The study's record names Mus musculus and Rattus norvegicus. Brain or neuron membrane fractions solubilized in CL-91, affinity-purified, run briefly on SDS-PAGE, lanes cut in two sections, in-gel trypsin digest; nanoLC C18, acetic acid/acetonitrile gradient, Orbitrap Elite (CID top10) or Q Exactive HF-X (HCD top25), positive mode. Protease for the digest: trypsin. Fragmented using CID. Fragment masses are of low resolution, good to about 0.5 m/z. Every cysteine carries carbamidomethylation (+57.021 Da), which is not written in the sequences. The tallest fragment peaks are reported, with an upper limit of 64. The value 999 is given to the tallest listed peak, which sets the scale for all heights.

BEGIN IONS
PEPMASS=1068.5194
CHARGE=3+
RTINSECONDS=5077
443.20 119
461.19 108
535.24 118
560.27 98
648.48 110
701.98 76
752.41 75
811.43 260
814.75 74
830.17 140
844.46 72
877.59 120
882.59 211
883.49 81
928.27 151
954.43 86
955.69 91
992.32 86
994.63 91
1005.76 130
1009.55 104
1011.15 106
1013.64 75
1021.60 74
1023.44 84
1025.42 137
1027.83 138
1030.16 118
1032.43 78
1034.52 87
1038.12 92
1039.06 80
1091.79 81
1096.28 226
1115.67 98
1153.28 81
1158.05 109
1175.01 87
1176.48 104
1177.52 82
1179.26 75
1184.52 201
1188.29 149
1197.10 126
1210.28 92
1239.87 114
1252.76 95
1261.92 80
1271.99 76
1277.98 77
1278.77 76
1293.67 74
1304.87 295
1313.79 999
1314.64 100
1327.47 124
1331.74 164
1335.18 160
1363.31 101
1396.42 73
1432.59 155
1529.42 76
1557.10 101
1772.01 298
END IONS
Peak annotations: 535.24 -> y4, 648.48 -> y5 +I, 811.43 -> y6 +Y, 882.59 -> y7 +A, 1013.64 -> y8 +M, 1184.52 -> y10 +NG, 1331.74 -> y11 +F, 1432.59 -> y12 +T, 1034.52 -> y18^2, 1313.79 -> y23^2, 1363.31 -> y24^2 +V, 1023.44 -> b9, 830.17 -> b15^2, 1772.01 -> b16 +L, 1096.28 -> b20^2, 1197.10 -> b22^2 +MA, 1335.18 -> b24^2 +YI, 1529.42 -> b27^2 +DLC, 1304.87 -> y23-H2O^2, 461.19 -> b4-H2O, 560.27 -> b5-H2O, 877.59 -> b16-H2O^2, 1188.29 -> b22-H2O^2, 883.49 -> y7 13C
Ranked matches:
- [Formyl]-YLSSVPSNFIGHLQSLTFNGMAYIDLCK (0.30)
- YLS[Formyl]SVPSNFIGHLQSLTFNGMAYIDLCK (0.25)
- YLSS[Formyl]VPSNFIGHLQSLTFNGMAYIDLCK (0.25)
- another sequence or form (0.20)
Observed mass: 3202.536 Da